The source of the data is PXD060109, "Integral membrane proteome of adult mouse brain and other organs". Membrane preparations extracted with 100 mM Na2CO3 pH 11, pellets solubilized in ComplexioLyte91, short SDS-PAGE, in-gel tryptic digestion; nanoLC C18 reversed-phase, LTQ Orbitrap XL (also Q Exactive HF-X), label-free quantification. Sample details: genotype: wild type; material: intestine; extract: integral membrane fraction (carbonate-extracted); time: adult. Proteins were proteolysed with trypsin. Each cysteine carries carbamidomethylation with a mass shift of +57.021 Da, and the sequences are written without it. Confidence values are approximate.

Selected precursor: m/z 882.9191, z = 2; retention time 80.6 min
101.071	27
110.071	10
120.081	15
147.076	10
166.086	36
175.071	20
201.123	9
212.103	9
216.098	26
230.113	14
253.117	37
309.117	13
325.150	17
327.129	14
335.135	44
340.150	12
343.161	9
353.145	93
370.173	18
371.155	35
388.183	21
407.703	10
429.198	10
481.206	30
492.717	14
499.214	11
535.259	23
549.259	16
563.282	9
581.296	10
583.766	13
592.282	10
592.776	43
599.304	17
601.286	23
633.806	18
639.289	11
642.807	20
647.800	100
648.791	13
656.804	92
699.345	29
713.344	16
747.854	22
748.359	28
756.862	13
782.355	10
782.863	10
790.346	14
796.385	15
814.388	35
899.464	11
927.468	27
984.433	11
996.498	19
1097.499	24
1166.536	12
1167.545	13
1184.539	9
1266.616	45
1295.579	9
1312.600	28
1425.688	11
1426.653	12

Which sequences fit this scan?
[Gln->pyro-Glu]-QGTTQPGHHGLSQISSF (confident, 99%)

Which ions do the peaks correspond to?
101.071 immonium Q; 110.071 immonium H; 120.081 immonium F; 147.076 SS-CO internal; 166.086 y1; 175.071 SS internal; 201.123 LS internal; 212.103 TQ-H2O internal; 216.098 SQ internal; 230.113 TQ internal; 253.117 y2; 340.150 y3; 343.161 a4; 353.145 b4-H2O; 371.155 b4; 388.183 GTTQ internal; 429.198 PGHH internal; 481.206 b5-H2O; 492.717 b10²⁺; 499.214 b5; 549.259 b11²⁺; 563.282 y5-H2O; 581.296 y5; 583.766 b12-H2O²⁺; 592.776 b12²⁺; 599.304 PGHHGL internal; 647.800 b13-H2O²⁺; 656.804 b13²⁺; 713.344 b14²⁺; 747.854 b15-H2O²⁺; 748.359 y14²⁺; 756.862 b15²⁺; 790.346 b8; 984.433 b10; 1166.536 b12-H2O; 1167.545 b12-H2O 13C; 1184.539 b12; 1266.616 y12; 1295.579 b13-NH3; 1312.600 b13; 1425.688 b14